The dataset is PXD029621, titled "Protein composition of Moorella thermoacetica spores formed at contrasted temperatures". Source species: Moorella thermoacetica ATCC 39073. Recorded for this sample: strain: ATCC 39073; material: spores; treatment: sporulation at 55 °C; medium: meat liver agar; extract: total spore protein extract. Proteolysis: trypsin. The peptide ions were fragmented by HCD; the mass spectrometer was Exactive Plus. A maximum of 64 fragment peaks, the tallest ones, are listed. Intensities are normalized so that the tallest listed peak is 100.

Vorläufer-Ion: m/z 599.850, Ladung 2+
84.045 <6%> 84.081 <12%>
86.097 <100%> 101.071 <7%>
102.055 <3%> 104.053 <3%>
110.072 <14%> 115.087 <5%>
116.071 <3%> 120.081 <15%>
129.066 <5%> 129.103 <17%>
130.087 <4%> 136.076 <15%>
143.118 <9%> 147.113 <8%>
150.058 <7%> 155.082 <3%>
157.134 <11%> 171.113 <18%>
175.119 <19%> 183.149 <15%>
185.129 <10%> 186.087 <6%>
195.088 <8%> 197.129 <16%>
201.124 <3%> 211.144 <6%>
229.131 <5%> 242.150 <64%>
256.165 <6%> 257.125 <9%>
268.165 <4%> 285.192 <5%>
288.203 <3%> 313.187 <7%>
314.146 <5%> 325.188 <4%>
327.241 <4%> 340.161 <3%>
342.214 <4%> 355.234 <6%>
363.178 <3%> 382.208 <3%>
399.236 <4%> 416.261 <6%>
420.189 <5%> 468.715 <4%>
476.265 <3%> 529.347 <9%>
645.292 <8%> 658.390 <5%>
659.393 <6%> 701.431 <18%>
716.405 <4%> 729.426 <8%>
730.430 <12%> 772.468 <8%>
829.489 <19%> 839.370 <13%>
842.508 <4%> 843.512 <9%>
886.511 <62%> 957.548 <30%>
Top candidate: GALAGGATAIQLR
Match probability: 0.99
PTMs: none
Formula: C51H91N17O16
Calculated monoisotopic mass: 1197.6830 Da
Cleavages seen: 10 of 12
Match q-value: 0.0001
Neutral mass: 1197.685 Da
Residues whose order the peaks leave open: G1-A2, T8-A9
What each peak is: immonium Q-17 at 84.045; immonium L/I at 86.097; a2 at 101.071; b2 at 129.066; internal-AL-28 at 157.134; y1 at 175.119; internal-AL at 185.129; internal-AGG at 186.087; b3 at 242.150; internal-ALA at 256.165; internal-AGGA at 257.125; a4 at 285.192; y2 at 288.203; b4 at 313.187; y6-18(2+) at 342.214; internal-IQL at 355.234; y3-17 at 399.236; y3 at 416.261; y4 at 529.347; y6 at 701.431; y7 at 772.468; y8 at 829.489; y9 at 886.511; y10 at 957.548